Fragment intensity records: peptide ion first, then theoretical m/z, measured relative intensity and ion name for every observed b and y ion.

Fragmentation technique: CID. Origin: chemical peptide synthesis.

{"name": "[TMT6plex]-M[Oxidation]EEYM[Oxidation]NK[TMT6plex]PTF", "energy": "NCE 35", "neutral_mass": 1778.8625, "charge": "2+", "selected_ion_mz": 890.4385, "moz": [364.187, 377.206, 506.248, 635.291, 702.339, 708.849, 721.445, 757.375, 798.354, 807.899, 835.488, 945.390, 982.523, 1059.432, 1145.586, 1274.629, 1403.671, 1416.690], "intensity": [714, 476, 952, 1548, 119, 10000, 2142, 476, 1071, 2620, 2024, 476, 714, 714, 1904, 1310, 1071, 833], "ion": ["y3", "b1", "b2", "b3", "y9²⁺", "b7²⁺", "y4", "b8²⁺", "b4", "b9²⁺", "y5", "b5", "y6", "b6", "y7", "y8", "y9", "b7"]}

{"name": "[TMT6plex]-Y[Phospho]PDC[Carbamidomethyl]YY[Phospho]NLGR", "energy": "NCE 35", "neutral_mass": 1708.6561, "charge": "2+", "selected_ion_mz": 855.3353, "moz": [345.224, 433.184, 459.267, 473.200, 513.199, 570.253, 619.239, 685.280, 702.297, 845.310, 865.360, 1008.374, 1025.391, 1140.418, 1237.471, 1251.403, 1365.446, 1478.530, 1535.552], "intensity": [600, 100, 800, 6899, 500, 200, 100, 10000, 1100, 300, 500, 5098, 4500, 700, 7202, 700, 700, 500, 700], "ion": ["y3", "y6²⁺", "y4", "b1", "y7²⁺", "b2", "y9²⁺", "b3", "y5", "b4", "y6", "b5", "y7", "y8", "y9", "b6", "b7", "b8", "b9"]}

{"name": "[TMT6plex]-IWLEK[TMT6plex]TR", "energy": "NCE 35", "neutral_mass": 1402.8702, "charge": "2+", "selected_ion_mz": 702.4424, "moz": [276.167, 343.254, 529.334, 531.319, 564.863, 615.387, 633.424, 642.418, 762.467, 771.460, 875.551, 1061.630, 1128.718, 1229.766], "intensity": [200, 3999, 2300, 1899, 1200, 2000, 4299, 1801, 2200, 3401, 2700, 10000, 500, 1899], "ion": ["y2", "b1", "b2", "y6²⁺", "b5²⁺", "b6²⁺", "y3", "b3", "y4", "b4", "y5", "y6", "b5", "b6"]}